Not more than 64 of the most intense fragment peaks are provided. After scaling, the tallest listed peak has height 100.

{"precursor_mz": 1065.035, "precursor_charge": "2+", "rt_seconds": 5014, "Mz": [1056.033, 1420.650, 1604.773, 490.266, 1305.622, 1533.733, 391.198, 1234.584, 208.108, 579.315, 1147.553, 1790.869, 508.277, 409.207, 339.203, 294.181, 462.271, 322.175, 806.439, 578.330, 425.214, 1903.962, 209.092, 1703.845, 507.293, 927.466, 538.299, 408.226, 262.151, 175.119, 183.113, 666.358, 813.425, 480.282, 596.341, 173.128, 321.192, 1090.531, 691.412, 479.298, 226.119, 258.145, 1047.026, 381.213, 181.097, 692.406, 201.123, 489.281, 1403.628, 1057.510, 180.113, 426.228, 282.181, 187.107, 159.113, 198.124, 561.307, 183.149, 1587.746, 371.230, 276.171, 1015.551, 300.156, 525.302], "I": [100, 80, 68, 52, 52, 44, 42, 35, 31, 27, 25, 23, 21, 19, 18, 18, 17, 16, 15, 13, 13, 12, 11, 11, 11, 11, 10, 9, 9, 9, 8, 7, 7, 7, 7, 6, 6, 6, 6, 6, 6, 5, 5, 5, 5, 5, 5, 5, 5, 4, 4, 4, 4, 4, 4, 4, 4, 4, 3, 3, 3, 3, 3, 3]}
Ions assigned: y1 175.119, y2 262.151, y3 425.214, y4 538.299, y5 666.358, y6 813.425, y7 927.466, y8 1090.531, y9 1147.553, y10 1234.584, y11 1305.622, y12 1420.650, y13 1533.733, y14 1604.773, y15 1703.845, y16 1790.869, y17 1903.962, b2 226.119, b3 339.203, b5 525.302, b6 596.341, y12-NH3 1403.628, y14-NH3 1587.746, b2-H2O 208.108, b2-NH3 209.092, b3-H2O 321.192, b3-NH3 322.175, b4-H2O 408.226, b4-NH3 409.207, b5-H2O 507.293, b5-NH3 508.277, b6-H2O 578.330, b6-NH3 579.315, b7-H2O 691.412, b8-H2O 806.439, a2 198.124, precursor-H2O^2 1056.033, internal SV-CO 159.113, internal IS-CO 173.128, internal IS-H2O 183.113, internal SV 187.107, internal IS 201.123, internal SVA 258.145, internal AID 300.156, internal ISVA 371.230
Match: QPISVAIDASGYNFQLYSR
ID confidence: 99%
Also possible: none close
Mods: none
Chemical formula: C96H145N25O30
Explained intensity: 80%
Taxon: Solanum lycopersicum
Precursor neutral mass: 2128.055 Da

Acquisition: Material from Solanum lycopersicum was analysed. Sample details: strain: Micro-Tom; material: stamens from 10 mm floral buds. The digest was prepared with trypsin. Acquisition was done on Q Exactive.